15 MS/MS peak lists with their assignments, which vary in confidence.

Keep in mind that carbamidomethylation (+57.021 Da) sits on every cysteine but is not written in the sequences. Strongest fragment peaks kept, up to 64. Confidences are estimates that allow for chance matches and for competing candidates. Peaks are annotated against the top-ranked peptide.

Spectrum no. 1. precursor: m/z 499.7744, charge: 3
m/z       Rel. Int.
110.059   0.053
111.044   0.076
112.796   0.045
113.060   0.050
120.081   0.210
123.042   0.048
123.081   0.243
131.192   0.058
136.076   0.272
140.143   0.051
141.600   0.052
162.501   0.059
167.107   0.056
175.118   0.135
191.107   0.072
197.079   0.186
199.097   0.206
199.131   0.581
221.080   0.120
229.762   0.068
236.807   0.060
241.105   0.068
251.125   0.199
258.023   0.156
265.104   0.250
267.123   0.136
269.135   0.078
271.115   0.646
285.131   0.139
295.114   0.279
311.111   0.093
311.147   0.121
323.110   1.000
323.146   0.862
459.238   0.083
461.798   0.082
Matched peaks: none made
Peptide candidates: unknown

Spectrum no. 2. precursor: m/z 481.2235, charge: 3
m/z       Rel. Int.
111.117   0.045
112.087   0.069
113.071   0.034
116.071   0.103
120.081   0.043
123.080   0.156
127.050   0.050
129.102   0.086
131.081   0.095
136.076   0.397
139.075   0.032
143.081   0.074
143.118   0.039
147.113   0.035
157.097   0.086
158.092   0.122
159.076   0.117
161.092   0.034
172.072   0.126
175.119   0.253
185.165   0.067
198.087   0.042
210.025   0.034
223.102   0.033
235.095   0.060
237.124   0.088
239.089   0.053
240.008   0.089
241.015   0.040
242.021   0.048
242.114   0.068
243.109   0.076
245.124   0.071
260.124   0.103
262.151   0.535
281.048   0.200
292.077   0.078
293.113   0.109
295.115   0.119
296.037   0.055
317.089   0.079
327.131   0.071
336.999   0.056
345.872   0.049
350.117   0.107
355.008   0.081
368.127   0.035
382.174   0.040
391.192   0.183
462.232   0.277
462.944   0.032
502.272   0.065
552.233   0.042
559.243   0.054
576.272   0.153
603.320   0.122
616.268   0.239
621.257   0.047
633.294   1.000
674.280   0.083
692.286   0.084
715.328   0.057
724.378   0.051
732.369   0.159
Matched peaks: none made
Peptide candidates: none found

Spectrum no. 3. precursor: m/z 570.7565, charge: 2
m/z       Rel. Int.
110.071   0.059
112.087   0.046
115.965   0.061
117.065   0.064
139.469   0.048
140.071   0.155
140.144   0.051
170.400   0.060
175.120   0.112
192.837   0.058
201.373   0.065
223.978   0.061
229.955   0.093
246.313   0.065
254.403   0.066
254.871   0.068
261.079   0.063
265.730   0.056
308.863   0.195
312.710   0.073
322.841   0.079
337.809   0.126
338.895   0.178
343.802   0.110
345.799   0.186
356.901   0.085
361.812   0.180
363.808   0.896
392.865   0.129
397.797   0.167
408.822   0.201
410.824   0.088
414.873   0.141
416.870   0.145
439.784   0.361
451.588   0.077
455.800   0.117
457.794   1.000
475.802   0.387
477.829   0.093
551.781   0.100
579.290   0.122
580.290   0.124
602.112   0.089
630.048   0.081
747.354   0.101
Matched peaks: none made
Peptide candidates: no reliable match

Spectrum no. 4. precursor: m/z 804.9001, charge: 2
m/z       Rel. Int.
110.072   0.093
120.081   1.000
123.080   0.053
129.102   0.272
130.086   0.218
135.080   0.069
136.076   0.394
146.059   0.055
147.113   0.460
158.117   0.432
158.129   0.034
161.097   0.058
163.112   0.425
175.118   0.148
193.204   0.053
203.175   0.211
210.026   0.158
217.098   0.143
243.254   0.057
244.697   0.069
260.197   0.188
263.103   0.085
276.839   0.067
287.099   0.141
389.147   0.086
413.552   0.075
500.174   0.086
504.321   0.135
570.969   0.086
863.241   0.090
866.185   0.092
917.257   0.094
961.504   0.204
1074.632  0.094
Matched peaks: none made
Peptide candidates: unidentified

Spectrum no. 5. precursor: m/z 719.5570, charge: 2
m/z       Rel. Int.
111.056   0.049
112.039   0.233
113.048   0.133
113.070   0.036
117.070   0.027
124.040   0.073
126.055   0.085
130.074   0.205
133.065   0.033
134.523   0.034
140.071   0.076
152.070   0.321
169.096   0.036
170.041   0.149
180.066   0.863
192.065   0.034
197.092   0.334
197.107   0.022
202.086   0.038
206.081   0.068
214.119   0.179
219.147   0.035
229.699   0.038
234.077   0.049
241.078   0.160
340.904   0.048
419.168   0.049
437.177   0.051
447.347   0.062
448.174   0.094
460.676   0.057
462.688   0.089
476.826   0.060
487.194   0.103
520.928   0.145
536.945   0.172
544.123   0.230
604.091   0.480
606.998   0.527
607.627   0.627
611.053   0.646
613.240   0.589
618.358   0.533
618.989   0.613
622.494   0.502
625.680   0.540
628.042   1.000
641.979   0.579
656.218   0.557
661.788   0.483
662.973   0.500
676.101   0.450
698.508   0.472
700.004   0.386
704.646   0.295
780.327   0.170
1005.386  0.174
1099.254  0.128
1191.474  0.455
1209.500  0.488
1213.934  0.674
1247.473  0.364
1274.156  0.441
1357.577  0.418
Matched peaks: none made
Peptide candidates: no reliable match

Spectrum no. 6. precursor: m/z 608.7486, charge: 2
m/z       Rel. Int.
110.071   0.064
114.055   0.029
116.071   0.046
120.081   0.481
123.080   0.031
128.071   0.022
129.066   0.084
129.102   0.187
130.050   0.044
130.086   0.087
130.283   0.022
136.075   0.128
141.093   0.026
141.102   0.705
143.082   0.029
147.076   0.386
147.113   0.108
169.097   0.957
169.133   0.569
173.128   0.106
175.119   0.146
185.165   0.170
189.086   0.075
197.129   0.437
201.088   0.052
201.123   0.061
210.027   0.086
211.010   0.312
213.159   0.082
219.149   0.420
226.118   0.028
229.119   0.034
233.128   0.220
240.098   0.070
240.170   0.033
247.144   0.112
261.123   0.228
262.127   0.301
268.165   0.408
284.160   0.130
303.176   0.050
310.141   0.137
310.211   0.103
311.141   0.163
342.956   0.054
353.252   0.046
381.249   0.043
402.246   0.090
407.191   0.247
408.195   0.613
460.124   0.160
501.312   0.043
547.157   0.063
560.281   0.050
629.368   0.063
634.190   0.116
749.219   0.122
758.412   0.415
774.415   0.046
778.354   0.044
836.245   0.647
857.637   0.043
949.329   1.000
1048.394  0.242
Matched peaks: none made
Peptide candidates: unidentified

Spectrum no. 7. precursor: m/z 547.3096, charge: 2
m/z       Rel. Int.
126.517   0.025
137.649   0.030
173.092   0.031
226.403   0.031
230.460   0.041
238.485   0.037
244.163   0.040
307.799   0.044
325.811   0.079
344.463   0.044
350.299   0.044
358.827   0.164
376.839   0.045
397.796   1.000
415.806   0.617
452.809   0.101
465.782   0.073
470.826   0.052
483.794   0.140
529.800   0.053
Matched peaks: none made
Peptide candidates: unidentified

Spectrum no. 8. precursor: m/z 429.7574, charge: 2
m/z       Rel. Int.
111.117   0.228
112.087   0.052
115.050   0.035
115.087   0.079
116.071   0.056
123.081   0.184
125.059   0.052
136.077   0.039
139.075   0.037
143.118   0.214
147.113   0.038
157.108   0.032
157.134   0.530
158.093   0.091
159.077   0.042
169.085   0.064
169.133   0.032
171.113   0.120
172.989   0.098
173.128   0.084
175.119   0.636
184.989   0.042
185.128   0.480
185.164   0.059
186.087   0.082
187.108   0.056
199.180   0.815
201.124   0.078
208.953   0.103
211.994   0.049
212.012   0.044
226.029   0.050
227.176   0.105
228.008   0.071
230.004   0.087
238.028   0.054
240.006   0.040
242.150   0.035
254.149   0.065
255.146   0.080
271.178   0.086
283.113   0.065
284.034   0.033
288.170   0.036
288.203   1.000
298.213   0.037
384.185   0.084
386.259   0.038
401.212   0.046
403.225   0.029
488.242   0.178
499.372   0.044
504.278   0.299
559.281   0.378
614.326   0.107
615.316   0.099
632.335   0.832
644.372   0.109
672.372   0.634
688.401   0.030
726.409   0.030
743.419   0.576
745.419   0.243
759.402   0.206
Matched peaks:
m/z 175.119: y1 +R
m/z 288.203: y2 +L
m/z 504.278: y4 +TD
m/z 632.335: y5 +Q
m/z 745.419: y6 +I
m/z 227.176: b2 +II
m/z 157.108: y1-18
m/z 158.093: y1-17
m/z 271.178: y2-17
m/z 614.326: y5-18
m/z 199.180: a2
m/z 242.150: IQ internal
m/z 112.087: imm(R-17)
Peptide candidates:
1. IIQTDLR (confidence 98%)

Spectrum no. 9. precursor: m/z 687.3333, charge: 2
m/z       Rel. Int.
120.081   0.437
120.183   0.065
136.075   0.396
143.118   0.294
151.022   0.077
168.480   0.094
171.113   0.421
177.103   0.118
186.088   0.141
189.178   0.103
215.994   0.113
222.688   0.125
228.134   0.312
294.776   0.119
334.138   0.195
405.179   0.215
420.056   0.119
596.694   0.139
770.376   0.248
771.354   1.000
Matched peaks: none made
Peptide candidates: unknown

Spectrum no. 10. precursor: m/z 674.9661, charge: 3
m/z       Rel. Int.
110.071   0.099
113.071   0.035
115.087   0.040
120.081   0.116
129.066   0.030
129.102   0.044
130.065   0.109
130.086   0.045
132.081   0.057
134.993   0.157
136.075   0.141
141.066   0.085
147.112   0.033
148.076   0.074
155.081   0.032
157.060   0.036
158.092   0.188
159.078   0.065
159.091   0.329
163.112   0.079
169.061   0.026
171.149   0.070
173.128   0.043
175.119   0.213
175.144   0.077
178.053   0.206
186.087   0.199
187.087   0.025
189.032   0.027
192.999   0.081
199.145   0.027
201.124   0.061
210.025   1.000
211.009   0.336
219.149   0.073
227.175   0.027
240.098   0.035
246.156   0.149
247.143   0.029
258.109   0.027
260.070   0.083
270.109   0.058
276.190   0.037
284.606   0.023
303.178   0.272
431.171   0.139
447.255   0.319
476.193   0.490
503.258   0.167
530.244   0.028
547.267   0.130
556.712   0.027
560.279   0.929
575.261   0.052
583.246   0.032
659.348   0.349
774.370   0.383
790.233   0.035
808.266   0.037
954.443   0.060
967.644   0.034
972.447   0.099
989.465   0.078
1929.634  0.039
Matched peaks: none made
Peptide candidates: no reliable match

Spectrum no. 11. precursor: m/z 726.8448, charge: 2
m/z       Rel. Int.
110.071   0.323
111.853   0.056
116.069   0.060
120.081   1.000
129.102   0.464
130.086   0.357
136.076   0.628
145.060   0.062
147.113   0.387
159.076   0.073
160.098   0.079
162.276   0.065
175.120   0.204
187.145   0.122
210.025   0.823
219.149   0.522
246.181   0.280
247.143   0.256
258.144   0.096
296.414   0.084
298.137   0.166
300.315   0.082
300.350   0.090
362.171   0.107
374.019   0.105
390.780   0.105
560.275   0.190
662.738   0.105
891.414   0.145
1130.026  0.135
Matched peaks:
m/z 147.113: y1 +K
m/z 246.181: y2 +V
m/z 247.143: b2 +FV
m/z 362.171: b3 +D
m/z 129.102: y1-18
m/z 130.086: y1-17
m/z 219.149: a2
m/z 110.071: imm(H)
m/z 120.081: imm(F)
Peptide candidates:
1. FVDTVHMFDDVK (confidence 90%)

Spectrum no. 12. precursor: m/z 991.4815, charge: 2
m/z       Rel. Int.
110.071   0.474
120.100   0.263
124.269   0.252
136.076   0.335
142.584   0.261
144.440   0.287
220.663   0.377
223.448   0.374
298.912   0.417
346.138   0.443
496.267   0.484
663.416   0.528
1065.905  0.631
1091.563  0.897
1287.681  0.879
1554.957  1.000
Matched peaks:
m/z 1091.563: y10
m/z 1287.681: y12 +PV
m/z 346.138: b3 +MDV
m/z 136.076: imm(Y)
Peptide candidates:
1. MDVTTM(ox)PVPVEVTNAYAK (confidence 60%)
2. other (confidence 40%)

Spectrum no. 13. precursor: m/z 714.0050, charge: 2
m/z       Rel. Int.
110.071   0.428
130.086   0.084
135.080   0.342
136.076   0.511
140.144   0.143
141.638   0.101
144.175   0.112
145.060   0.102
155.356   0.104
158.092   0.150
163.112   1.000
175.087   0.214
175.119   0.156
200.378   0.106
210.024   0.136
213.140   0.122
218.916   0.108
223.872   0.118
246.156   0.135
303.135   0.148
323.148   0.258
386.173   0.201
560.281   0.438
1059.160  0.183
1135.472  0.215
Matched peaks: none made
Peptide candidates: unknown

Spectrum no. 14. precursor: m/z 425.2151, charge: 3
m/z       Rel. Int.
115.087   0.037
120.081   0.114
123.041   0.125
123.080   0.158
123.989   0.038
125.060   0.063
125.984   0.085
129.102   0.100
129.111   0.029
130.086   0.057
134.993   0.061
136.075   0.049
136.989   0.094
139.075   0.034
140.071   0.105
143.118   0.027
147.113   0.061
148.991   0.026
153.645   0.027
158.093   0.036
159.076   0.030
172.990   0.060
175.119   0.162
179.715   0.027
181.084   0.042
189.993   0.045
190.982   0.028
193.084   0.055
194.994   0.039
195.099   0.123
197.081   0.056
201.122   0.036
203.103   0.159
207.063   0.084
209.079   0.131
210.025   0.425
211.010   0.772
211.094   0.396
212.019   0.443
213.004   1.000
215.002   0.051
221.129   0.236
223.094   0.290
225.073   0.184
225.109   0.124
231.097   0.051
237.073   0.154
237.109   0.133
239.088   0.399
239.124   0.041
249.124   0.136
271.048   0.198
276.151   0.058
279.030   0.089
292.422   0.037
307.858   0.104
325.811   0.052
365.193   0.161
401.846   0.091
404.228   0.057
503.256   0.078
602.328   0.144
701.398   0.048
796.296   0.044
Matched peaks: none made
Peptide candidates: not identified

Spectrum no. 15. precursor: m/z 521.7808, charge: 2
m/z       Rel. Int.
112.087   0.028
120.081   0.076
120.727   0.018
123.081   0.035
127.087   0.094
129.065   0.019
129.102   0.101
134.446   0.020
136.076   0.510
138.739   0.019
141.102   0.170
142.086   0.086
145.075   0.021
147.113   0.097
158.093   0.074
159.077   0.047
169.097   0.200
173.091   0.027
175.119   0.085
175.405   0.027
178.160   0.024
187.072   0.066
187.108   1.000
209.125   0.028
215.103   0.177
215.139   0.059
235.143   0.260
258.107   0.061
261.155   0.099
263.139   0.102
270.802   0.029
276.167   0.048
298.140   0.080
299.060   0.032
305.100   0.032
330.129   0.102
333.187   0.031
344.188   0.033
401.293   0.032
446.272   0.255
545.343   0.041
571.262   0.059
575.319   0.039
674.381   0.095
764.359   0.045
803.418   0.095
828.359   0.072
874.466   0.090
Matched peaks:
m/z 175.119: y1 +R
m/z 276.167: y2 +T
m/z 575.319: y5 +VAE
m/z 674.381: y6 +V
m/z 803.418: y7 +E
m/z 874.466: y8 +A
m/z 169.097: b2 +AP
m/z 158.093: y1-17
m/z 141.102: a2
m/z 112.087: imm(R-17)
Peptide candidates:
1. APAEVVAETR (confidence 90%)

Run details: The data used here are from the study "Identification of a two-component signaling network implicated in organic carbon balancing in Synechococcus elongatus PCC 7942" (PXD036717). The sample was prepared from Synechococcus elongatus PCC 7942 = FACHB-805. Digestion was done with trypsin. Analysis was carried out on Q Exactive. Processing: isotope clusters collapsed and converted to charge 1; other peaks left as measured.